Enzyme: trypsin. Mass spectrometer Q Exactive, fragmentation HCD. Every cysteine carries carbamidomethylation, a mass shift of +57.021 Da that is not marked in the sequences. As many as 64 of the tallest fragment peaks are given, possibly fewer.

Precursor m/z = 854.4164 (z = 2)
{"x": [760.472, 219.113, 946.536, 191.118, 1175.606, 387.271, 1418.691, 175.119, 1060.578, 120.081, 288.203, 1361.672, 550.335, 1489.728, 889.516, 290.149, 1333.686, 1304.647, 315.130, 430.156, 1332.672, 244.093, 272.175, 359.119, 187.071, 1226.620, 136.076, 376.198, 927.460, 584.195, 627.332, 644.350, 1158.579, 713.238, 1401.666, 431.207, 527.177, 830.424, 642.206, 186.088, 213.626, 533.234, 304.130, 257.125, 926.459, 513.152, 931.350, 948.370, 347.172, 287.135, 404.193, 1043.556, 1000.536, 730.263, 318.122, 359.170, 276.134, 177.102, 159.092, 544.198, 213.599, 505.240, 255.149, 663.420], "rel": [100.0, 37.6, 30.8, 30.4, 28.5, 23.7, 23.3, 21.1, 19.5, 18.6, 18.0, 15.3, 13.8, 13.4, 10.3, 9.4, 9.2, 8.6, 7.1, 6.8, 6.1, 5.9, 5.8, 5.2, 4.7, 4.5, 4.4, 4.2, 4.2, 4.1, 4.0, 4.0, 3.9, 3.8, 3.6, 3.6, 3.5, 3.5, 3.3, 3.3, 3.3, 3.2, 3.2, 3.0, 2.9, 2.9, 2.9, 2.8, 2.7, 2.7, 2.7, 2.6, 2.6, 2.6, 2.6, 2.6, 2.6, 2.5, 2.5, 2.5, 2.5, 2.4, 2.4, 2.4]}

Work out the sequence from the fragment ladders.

Precursor (2+) at m/z 854.4164: neutral mass 1706.818 Da.

The y series is read from the C-terminus and starts from water plus a proton (19.018):
y1 175.119: +156.101 = R
y2 288.203: +113.084 = L/I
y3 387.271: +99.068 = V
y4 550.335: +163.064 = Y
y5 663.420: +113.085 = L/I
y6 760.472: +97.052 = P
y7 889.516: +129.044 = E
y8 946.536: +57.020 = G
y9 1060.578: +114.042 = N
y10 1175.606: +115.028 = D
y11 1304.647: +129.041 = E
y12 1361.672: +57.025 = G
y13 1418.691: +57.019 = G
y14 1489.728: +71.037 = A
Subtracting the last y ion from MH+: 218.10 = a gap (could be A + F, in either order)

b series | from N-terminus | start H+ (1.007):
b2 219.113: +218.106 = a gap (could be A + F, in either order)
b3 290.149: +71.036 = A
b4 347.172: +57.023 = G
b5 404.193: +57.021 = G
b6 533.234: +129.041 = E
b(n) 948.370: +415.136 = an open gap

Result: (218.106 Da)AGGEDNGEPLYVLR, incomplete where a mass is shown. Any L could be I.

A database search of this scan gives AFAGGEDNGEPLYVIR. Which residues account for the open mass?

AF accounts for the 218.106 gap (calc. 218.106).
Total: 1706.826 Da calculated, 1706.818 Da from the precursor.

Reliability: 90%
Peak annotations: y6 = 760.472; b2 = 219.113; y8 = 946.536; a2 = 191.118; y10 = 1175.606; y3 = 387.271; y13 = 1418.691; y1 = 175.119; y9 = 1060.578; immonium F = 120.081; y2 = 288.203; y12 = 1361.672; y4 = 550.335; y14 = 1489.728; y7 = 889.516; b3 = 290.149; y11 = 1304.647; internal AGGE = 315.130; internal GGE = 244.093; internal EDN = 359.119; internal GE = 187.071; immonium Y = 136.076; a5 = 376.198; y10-NH3 = 1158.579; y13-NH3 = 1401.666; internal AGG = 186.088; b6 = 533.234; b10-NH3 = 931.350; b10 = 948.370; b4 = 347.172; b5 = 404.193; y9-NH3 = 1043.556; internal FAG = 276.134; a6 = 505.240; y5 = 663.420